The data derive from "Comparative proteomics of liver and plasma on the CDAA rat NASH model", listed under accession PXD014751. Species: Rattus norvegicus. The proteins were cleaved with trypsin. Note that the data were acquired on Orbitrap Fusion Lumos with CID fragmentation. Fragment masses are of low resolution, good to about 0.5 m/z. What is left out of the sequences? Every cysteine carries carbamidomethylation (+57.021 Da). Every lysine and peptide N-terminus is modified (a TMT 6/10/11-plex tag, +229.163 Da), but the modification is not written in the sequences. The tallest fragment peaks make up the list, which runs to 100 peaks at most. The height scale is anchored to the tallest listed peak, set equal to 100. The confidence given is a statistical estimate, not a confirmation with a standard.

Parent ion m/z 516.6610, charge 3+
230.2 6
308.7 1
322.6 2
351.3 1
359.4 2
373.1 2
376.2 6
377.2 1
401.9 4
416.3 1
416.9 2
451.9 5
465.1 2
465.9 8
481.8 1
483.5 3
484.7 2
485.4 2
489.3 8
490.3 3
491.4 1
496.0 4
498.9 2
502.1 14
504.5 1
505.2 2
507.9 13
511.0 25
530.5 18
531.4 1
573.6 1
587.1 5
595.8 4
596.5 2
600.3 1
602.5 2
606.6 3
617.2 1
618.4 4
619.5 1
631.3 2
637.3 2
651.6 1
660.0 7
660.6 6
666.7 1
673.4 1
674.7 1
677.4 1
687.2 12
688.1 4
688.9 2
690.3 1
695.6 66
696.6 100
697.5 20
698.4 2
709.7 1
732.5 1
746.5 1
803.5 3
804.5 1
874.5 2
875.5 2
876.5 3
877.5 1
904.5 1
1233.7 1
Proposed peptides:
1. GKTGQELK, probability 99%
Modifications: only the fixed ones; Theoretical neutral mass: 1546.9651 Da; Precursor error: -2.6 ppm; Backbone bonds with an ion: 6 of 7; Taxon: Rattus norvegicus; Measured neutral mass: 1546.961 Da; Residues whose order the peaks leave open: K2-T3
Marked peaks: 373.1 b3++, 376.2 y1, 377.2 y1 isotope, 401.9 b4++, 465.9 b5++, 489.3 y2, 490.3 y2 isotope, 511.0 p-H2O+++, 530.5 b6++, 587.1 b7++, 618.4 y3, 619.5 y3 isotope, 631.3 y7++, 803.5 y5, 804.5 y5 isotope